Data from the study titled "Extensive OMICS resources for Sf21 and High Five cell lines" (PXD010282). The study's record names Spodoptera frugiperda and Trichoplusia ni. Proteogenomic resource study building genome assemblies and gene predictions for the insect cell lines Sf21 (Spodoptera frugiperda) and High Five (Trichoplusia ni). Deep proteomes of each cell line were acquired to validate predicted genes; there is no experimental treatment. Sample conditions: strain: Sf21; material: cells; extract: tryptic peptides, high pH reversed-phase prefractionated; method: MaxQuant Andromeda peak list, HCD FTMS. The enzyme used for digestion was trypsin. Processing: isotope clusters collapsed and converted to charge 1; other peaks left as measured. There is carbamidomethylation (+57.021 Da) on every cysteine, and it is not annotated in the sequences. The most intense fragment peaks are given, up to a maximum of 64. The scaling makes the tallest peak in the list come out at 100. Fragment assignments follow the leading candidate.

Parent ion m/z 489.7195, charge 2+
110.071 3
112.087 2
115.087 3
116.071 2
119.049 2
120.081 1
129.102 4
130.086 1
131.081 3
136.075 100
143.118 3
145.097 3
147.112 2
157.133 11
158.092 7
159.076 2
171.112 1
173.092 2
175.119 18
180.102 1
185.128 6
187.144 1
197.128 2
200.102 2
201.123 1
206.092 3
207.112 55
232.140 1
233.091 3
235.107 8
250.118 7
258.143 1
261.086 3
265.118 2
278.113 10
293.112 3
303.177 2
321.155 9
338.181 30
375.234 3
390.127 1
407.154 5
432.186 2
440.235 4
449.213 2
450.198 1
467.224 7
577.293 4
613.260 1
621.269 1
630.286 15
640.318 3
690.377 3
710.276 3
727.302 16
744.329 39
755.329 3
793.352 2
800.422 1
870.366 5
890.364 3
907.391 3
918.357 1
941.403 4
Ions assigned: 175.119 [y1]; 338.181 [y2]; 467.224 [y3]; 630.286 [y4]; 744.329 [y5]; 907.391 [y6]; 235.107 [b2]; 158.092 [y1-NH3]; 449.213 [y3-H2O]; 450.198 [y3-NH3]; 613.260 [y4-NH3]; 727.302 [y5-NH3]; 890.364 [y6-NH3]; 207.112 [a2]; 321.155 [a3]; 250.118 [internal-YN-CO]; 265.118 [internal-YE-CO]; 278.113 [internal-YN]; 293.112 [internal-YE]; 407.154 [internal-NYE]; 112.087 [immonium R-NH3]; 136.075 [immonium Y]
Hits:
- AYNYEYR | 99%
Mods: none
Precursor error: +0.2 ppm
Matched intensity: 76%
Backbone bonds with an ion: 6 of 6
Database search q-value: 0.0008